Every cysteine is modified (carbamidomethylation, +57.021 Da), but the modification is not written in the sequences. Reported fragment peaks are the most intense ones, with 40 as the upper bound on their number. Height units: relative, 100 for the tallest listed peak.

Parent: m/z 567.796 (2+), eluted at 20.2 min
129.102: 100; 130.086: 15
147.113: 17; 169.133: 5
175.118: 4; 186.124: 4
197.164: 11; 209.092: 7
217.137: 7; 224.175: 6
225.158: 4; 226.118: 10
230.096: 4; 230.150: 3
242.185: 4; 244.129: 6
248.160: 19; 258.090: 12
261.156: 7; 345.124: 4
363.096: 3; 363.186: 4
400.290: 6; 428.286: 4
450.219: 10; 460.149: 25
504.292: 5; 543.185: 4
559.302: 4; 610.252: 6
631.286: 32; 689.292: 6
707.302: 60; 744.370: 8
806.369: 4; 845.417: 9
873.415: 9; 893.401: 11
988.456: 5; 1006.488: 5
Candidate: KLSVPCSDTK
ID confidence: secure, 99%
Molecular formula: C47H83N13O17S | Matched intensity: 68% | Bond coverage: 9 of 9 | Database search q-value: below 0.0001 | Source protein: Chaperonin GroEL (groEL, B4EXE2) | Residues: 133-142 | Organism: Proteus mirabilis | Observed mass: 1133.577 Da | Order not fixed by the main ion series: none
Annotation:
129.10 y1-H2O
707.30 y6
460.15 int PCSD
248.16 y2
147.11 y1
130.09 y1-NH3
893.40 y8
450.22 y4
224.18 b2-H2O
689.29 y6-H2O
610.25 y5
400.29 a4
1006.49 y9
242.19 b2
345.12 int PCS
363.19 y3
225.16 b2-NH3
428.29 b4
806.37 y7
363.10 int CSD
230.15 y2-H2O

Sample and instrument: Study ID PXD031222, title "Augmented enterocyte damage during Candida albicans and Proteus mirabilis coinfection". Species in the dataset: Candida albicans and Proteus mirabilis HI4320. Recorded for this sample: strain: HI4320; medium: KBM cell culture medium; treatment: none (unconditioned medium); time: 5 h. Protease used: trypsin. Spectrometer: Q Exactive HF.